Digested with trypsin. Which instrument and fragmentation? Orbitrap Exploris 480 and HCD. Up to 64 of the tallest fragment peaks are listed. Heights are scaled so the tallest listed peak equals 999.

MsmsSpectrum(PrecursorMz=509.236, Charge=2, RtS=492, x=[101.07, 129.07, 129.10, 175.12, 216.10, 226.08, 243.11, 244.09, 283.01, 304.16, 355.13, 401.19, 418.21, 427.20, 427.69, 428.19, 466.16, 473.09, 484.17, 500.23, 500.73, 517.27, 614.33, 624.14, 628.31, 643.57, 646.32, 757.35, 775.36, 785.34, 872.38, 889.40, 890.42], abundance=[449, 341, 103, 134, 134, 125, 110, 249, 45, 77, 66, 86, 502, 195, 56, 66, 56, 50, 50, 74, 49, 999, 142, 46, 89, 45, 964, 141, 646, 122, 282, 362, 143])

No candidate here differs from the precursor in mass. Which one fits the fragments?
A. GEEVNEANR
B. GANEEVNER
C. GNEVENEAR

B, peptide GANEEVNER. Ion matches (b and y): 1 for A, 9 for B and 1 for C.

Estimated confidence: 0.99
Marked peaks: 101.07 [a2], 129.07 [b2], 175.12 [y1], 216.10 [int(NE-28)], 226.08 [b3-17], 243.11 [b3], 244.09 [int(NE)], 304.16 [y2], 355.13 [b4-17], 418.21 [y3], 484.17 [b5-17], 500.23 [precursor-18^2], 517.27 [y4], 628.31 [y5-18], 646.32 [y5], 757.35 [y6-18], 775.36 [y6], 872.38 [y7-17], 889.40 [y7]